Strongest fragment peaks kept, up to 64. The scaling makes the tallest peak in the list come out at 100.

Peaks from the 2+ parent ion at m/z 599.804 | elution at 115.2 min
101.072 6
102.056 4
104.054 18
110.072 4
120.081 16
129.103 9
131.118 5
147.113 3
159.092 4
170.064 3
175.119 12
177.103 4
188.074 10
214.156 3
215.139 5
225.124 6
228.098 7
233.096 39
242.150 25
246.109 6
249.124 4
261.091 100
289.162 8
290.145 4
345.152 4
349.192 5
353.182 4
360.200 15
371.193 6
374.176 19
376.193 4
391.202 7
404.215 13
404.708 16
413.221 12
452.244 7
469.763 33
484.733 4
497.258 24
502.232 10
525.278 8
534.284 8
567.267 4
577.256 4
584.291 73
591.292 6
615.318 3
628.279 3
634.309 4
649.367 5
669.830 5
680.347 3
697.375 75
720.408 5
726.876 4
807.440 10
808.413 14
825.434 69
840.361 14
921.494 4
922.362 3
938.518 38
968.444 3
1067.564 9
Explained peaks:
- 101.07: imm(Q)
- 102.06: imm(E)
- 104.05: imm(M)
- 110.07: imm(H)
- 175.12: y1
- 214.16: IQ-CO internal
- 233.10: a2
- 242.15: IQ internal
- 261.09: b2
- 289.16: y2
- 349.19: y6²⁺
- 353.18: EIQ-H2O internal
- 360.20: y3
- 371.19: EIQ internal
- 374.18: b3
- 404.22: y7-H2O²⁺
- 404.71: y7-NH3²⁺
- 413.22: y7²⁺
- 469.76: y8²⁺
- 497.26: y4
- 502.23: b4
- 525.28: y9-H2O²⁺
- 534.28: y9²⁺
- 567.27: y5-NH3
- 584.29: y5
- 591.29: precursor-NH3²⁺
- 615.32: b5
- 680.35: y6-NH3
- 697.38: y6
- 808.41: y7-NH3
- 825.43: y7
- 921.49: y8-NH3
- 938.52: y8
- 1067.56: y9
Match: MEIQLSHANR
Conf.: 99%
Elemental formula: C49H83N17O16S
Monoisotopic mass: 1197.5924 Da
Matched intensity: 80%
Bond coverage: 9 of 9
Cleavage: one end was not made by the enzyme

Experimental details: Origin (species): Homo sapiens. Experimental condition: run type: pooled QC; method: Q Exactive HF-X, label-free data-dependent acquisition, unfractionated. The protease here was trypsin. Note that fragmentation was by HCD.